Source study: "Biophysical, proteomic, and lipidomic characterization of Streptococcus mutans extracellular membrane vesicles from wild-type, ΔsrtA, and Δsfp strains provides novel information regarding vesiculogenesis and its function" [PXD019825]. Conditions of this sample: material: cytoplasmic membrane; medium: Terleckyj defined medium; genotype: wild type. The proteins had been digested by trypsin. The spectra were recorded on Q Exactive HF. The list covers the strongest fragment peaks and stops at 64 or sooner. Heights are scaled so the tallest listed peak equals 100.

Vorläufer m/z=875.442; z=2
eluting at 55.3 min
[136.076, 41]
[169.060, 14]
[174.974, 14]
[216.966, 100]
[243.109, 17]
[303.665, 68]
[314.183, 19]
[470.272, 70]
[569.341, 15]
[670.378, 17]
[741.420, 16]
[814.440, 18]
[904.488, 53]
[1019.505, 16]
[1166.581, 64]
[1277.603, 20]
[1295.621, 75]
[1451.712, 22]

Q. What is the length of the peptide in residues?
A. The peptide is 16 residues long.

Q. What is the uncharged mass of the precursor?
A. In daltons, 1748.869, from (m/z − 1.00728) × 2.

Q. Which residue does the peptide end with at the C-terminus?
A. Lysine, i.e. K.

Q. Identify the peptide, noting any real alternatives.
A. {"IGQGVEFDYATVHSVK": "99%"}

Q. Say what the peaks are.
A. 470.272 is y(4) | 569.341 is y(5) | 670.378 is y(6) | 741.420 is y(7) | 904.488 is y(8) | 1019.505 is y(9) | 1166.581 is y(10) | 1295.621 is y(11) | 1451.712 is y(13) | 1277.603 is y(11)-H2O | 243.109 is int GQG | 136.076 is imm. Y

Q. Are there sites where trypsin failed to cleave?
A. No site was missed.

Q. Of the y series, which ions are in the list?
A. y4, y5, y6, y7, y8, y9, y10, y11 and y13.

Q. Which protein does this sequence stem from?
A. Carbamoyl phosphate synthase large chain (carB, Q8DUP3), residues 564 to 579.